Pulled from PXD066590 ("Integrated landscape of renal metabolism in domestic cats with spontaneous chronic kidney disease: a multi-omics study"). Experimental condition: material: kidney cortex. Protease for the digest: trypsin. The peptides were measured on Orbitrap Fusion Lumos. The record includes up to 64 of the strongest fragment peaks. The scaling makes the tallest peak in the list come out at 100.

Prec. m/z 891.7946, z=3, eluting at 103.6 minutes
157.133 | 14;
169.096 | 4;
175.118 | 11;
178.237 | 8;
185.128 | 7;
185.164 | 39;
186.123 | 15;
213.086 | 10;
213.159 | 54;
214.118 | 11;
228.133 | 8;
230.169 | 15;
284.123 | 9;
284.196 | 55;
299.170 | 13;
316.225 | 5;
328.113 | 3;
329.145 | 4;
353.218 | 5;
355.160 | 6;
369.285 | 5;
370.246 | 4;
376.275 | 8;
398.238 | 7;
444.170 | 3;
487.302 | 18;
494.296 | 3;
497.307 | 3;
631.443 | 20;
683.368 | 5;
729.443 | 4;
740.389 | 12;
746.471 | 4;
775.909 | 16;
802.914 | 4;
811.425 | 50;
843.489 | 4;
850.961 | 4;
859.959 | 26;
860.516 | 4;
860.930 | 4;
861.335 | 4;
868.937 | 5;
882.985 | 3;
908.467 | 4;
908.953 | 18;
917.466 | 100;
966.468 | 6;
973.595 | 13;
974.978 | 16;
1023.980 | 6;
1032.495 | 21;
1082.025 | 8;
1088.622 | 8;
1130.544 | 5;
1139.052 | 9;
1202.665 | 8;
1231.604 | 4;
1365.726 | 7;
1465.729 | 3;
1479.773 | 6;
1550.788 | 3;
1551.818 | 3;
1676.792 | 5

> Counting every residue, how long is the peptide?
22 residues.

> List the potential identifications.
VIAINVDDPDAANYNDINDVK(tmt)R (0.99)

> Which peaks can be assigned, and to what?
917.466 (y14^2), 284.196 (b3), 213.159 (b2), 811.425 (y12^2), 185.164 (a2), 1032.495 (y16^2), 631.443 (y3), 908.953 (y14-NH3^2), 487.302 (y6^2), 775.909 (y11^2), 974.978 (y15^2), 186.123 (internal NV-CO), 230.169 (cleaved tag), 157.133 (internal IA-CO), 973.595 (y6), 299.170 (internal AIN), 740.389 (y10^2), 175.118 (y1), 214.118 (internal NV), 213.086 (internal DP), 1139.052 (y18^2), 284.123 (internal PDA), 228.133 (internal IN), 1082.025 (y17^2), 1202.665 (y8), 1088.622 (y7), 185.128 (internal IA), 398.238 (internal AINV), 1365.726 (y9), 1479.773 (y10), 1023.980 (y16-NH3^2), 355.160 (internal PDAA), 966.468 (y15-NH3^2), 683.368 (y9^2), 316.225 (y3^2), 1130.544 (y18-NH3^2), 868.937 (y13^2), 802.914 (y12-NH3^2), 329.145 (internal NVD), 746.471 (y4), 843.489 (y5-NH3), 860.516 (y5), 908.467 (y14-H2O^2), 729.443 (y4-NH3), 328.113 (internal DDP), 444.170 (internal NVDD), 494.296 (b5-NH3)

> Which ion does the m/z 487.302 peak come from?
m/z 487.302: y6^2, the last 6 residues (INDVKR), charge 2+.